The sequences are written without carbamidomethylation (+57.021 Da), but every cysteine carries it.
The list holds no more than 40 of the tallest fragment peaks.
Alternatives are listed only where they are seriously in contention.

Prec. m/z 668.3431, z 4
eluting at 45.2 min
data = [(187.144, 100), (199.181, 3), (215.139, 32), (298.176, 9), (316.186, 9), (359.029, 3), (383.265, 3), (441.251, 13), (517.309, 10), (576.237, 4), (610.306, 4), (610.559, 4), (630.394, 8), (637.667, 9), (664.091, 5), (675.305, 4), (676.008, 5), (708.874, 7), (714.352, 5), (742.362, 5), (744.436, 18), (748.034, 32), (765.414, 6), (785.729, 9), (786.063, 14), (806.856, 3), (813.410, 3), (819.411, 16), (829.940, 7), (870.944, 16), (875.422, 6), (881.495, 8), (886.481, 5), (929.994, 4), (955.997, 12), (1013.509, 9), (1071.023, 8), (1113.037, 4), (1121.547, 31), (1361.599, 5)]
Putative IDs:
1. TLTITDN(deam)GIGMSRDEAIHNLGTIAR - fairly confident, 90%
Modifications: deamidation on N7
Calculated mass: 2669.3443 Da
Mass error: -0.4 ppm
Cleavages seen: 11 of 24
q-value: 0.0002
From protein: Chaperone protein HtpG (htpG, Q0K8D7)
Location: 76-100
Organism: Cupriavidus necator
Residues the ladder does not order: T1-L2, G8-I9, G10-I17, G21-R25
Peaks accounted for: {"187.144": "a2", "748.034": "y21^3", "215.139": "b2", "1121.547": "y21^2", "744.436": "y7", "819.411": "y23^3", "870.944": "y16^2", "786.063": "y22^3+i", "441.251": "y8^2", "955.997": "y18^2", "517.309": "y5", "316.186": "b3", "298.176": "b3-H2O", "1013.509": "y19^2", "785.729": "y22^3", "637.667": "y18^3", "1071.023": "y20^2", "630.394": "y6", "881.495": "y8", "714.352": "y20^3", "676.008": "y19^3", "742.362": "b7-H2O", "664.091": "precursor-NH3^4", "1113.037": "y21-NH3^2"}

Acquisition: Taxonomy: Cupriavidus necator H16. Enzymatic digestion was performed using trypsin. The spectra come from Q Exactive HF, and fragmentation was by HCD.